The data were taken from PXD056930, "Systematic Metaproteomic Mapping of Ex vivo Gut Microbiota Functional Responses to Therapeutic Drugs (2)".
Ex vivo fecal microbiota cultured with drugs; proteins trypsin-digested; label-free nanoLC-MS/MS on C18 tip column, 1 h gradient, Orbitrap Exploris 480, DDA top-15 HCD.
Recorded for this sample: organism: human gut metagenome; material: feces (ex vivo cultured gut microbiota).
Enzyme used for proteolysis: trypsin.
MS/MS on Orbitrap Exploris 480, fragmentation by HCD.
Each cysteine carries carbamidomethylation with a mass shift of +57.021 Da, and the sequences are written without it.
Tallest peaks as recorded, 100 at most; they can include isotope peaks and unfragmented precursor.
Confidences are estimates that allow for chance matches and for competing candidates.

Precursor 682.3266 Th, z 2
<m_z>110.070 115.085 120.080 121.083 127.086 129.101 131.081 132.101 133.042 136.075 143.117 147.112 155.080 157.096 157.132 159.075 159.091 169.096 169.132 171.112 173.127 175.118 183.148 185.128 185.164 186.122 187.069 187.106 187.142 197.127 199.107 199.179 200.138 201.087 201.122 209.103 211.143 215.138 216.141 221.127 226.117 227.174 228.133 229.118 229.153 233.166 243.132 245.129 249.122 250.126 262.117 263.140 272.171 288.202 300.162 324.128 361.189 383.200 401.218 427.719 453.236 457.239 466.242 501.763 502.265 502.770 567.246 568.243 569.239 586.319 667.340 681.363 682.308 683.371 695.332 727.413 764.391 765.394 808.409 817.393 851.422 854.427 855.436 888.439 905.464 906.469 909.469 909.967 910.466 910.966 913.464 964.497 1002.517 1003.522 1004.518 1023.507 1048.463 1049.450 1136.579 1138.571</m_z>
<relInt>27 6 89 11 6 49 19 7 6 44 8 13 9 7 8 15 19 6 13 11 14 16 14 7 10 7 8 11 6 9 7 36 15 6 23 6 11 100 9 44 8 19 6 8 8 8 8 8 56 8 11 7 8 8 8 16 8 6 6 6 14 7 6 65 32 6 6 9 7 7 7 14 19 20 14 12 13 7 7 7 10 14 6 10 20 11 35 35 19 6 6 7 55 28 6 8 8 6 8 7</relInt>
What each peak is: 215.138 y2; 159.075 b2; 567.246 b5; 817.393 b7; 888.439 b8; 1048.463 b9; 197.127 y2-H2O; 131.081 a2; 110.070 imm. H; 120.080 imm. F; 133.042 imm. C(cam); 121.083 imm. F iso1; 216.141 y2 iso1
Putative peptide: SAFNFIHACTPV (0.75)